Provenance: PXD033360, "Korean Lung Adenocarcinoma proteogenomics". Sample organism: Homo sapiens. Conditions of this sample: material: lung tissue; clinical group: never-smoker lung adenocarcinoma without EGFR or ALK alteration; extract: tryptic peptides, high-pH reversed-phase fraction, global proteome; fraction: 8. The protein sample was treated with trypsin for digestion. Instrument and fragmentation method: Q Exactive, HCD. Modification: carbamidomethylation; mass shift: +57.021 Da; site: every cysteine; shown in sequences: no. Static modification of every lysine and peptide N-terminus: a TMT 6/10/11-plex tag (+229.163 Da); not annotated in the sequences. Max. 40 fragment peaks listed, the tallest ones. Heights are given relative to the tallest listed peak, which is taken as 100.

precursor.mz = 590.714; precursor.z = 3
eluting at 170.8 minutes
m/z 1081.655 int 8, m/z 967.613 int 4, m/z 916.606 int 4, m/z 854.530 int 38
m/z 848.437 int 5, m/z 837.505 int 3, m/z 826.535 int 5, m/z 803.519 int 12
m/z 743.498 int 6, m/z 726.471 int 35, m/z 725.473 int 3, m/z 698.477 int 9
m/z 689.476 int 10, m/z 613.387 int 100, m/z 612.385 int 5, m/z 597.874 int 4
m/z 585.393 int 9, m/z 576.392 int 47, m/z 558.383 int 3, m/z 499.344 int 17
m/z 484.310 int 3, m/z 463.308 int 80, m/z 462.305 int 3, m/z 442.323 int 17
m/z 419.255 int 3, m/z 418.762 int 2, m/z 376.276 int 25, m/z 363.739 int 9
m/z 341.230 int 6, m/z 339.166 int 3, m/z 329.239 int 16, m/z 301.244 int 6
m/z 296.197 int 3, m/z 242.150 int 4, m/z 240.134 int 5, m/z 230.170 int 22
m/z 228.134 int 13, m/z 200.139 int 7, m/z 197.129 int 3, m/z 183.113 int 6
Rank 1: VLGNLQLNLLSK 0.99
Modified residues: only the fixed ones
Elemental formula: C75[13C]8H146N18[15N]2O21
Monoisotopic mass: 1769.1181 Da
Bonds covered: 11 of 11
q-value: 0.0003
Protein match: Exocyst complex component 7 (EXOC7, Q9UPT5)
Peaks accounted for: {"200.139": "internal-NL-CO", "228.134": "internal-NL", "230.170": "tag ion", "242.150": "internal-LQ", "301.244": "a1", "329.239": "b1", "376.276": "y1", "442.323": "b2", "463.308": "y2", "499.344": "b3", "558.383": "y3-H2O", "576.392": "y3", "585.393": "a4", "613.387": "b4", "689.476": "y4", "698.477": "a5", "726.471": "b5", "803.519": "y5", "826.535": "a6", "837.505": "b6-NH3", "854.530": "b6", "916.606": "y6", "967.613": "b7", "1081.655": "b8"}